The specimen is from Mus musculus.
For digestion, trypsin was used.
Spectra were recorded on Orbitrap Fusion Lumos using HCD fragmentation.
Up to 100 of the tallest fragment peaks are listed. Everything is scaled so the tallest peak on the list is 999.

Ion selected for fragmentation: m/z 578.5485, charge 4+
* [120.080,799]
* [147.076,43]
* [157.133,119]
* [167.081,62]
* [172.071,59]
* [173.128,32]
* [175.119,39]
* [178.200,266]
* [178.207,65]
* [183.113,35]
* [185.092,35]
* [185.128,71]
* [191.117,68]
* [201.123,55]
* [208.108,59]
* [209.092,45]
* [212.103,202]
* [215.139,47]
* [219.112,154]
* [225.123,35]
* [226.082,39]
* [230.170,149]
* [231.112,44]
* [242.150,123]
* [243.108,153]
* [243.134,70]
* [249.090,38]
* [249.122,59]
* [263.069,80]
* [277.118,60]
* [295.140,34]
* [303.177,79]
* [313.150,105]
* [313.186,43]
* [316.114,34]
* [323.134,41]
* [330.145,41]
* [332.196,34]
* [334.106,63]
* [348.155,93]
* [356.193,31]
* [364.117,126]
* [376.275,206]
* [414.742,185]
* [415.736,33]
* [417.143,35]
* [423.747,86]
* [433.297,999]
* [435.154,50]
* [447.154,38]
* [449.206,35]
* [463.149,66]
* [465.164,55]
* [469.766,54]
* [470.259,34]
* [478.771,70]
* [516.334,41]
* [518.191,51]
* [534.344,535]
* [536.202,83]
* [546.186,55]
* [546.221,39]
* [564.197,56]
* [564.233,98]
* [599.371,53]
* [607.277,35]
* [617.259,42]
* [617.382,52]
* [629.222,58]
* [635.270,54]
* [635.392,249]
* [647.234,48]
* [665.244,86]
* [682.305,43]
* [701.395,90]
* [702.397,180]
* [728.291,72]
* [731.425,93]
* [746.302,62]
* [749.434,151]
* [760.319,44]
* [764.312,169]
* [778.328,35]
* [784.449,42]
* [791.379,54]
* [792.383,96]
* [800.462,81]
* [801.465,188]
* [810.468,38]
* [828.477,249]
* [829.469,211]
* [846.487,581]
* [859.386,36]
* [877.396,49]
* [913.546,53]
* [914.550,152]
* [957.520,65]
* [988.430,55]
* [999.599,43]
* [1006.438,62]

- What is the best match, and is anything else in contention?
  VTTM(ox)DAELEFAIQPNTTGK(tmt) [99%]

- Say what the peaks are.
  y1 at 376.275 | y2 at 433.297 | y3 at 534.344 | y4 at 635.392 | y5 at 749.434 | y6 at 846.487 | y6++ at 423.747 | b2 at 201.123 | b4 at 449.206 | b5 at 564.233 | b6 at 635.270 | b7 at 764.312 | b8 at 877.396 | b9 at 1006.438 | y3-H2O at 516.334 | y4-H2O at 617.382 | y5-H2O at 731.425 | y6-H2O at 828.477 | y6-H2O++ at 414.742 | y7-NH3 at 957.520 | y7-H2O++ at 478.771 | b2-H2O at 183.113 | b5-H2O at 546.221 | b6-H2O at 617.259 | b7-H2O at 746.302 | b8-H2O at 859.386 | b9-H2O at 988.430 | a2 at 173.128 | a6 at 607.277 | int(AI-CO) at 157.133 | int(AI) at 185.128 | int(FA-CO) at 191.117 | int(PN) at 212.103 | int(EL-CO) at 215.139 | int(FA) at 219.112 | int(EL-H2O) at 225.123 | int(IQ) at 242.150 | int(EL) at 243.134 | int(TM(ox)) at 249.090 | int(EF-CO) at 249.122 | int(M(ox)D) at 263.069 | int(EF) at 277.118 | int(PNT-H2O) at 295.140 | int(PNT) at 313.150 | int(AIQ) at 313.186 | int(DAE) at 316.114 | int(EFA-H2O) at 330.145 | int(FAI) at 332.196 | int(M(ox)DA) at 334.106 | int(EFA) at 348.155 | int(TM(ox)D) at 364.117 | int(TM(ox)DA) at 435.154 | int(M(ox)DAE) at 463.149 | int(TTM(ox)D) at 465.164 | imm. F at 120.080 | tag ion at 230.170